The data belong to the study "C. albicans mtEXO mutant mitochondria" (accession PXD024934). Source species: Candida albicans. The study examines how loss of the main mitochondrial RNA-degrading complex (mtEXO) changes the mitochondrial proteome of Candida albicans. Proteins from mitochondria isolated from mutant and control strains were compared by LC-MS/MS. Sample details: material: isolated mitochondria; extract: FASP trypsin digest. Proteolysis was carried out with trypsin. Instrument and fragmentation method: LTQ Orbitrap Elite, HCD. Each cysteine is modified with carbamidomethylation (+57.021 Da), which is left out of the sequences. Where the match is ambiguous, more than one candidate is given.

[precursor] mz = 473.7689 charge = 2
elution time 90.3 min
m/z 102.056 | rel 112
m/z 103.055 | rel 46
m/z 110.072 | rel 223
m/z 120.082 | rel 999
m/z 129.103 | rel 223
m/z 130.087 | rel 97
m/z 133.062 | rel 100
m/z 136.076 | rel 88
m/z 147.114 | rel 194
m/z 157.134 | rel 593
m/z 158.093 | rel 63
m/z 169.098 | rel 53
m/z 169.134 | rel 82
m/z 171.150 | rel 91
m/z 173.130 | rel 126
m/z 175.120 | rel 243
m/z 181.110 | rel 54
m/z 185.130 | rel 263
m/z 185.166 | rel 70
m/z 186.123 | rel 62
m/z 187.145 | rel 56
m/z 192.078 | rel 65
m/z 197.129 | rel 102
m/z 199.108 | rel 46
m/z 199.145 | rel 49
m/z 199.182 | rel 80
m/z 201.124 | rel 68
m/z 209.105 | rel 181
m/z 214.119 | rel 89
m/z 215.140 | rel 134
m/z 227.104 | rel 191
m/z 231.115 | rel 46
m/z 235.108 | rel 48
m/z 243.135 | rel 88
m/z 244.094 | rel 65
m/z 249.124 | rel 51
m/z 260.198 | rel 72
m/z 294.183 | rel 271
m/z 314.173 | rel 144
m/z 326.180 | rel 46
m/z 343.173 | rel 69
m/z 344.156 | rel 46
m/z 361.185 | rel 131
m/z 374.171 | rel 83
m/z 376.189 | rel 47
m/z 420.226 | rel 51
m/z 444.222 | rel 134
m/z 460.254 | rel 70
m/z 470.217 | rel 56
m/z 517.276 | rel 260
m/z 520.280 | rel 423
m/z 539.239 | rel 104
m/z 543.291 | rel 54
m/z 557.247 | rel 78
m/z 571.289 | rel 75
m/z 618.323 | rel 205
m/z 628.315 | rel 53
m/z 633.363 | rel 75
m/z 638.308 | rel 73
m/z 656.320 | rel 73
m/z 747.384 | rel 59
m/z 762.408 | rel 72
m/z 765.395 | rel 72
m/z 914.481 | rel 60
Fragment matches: 102.056 (immonium E), 120.082 (immonium F), 129.103 (y1-H2O), 130.087 (y1-NH3), 147.114 (y1), 157.134 (a2), 185.130 (b2), 294.183 (y2), 314.173 (b3), 374.171 (int PEF), 520.280 (y4), 633.363 (y5), 762.408 (y6)
Peptide call: ALEIPEFK
Assignment confidence: confident
Other contenders: none
Modifications: none | Formula: C45H71N9O13 | Mass error: +6.5 ppm | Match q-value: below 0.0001 | Residues the ladder does not order: A1-L2, P5-E6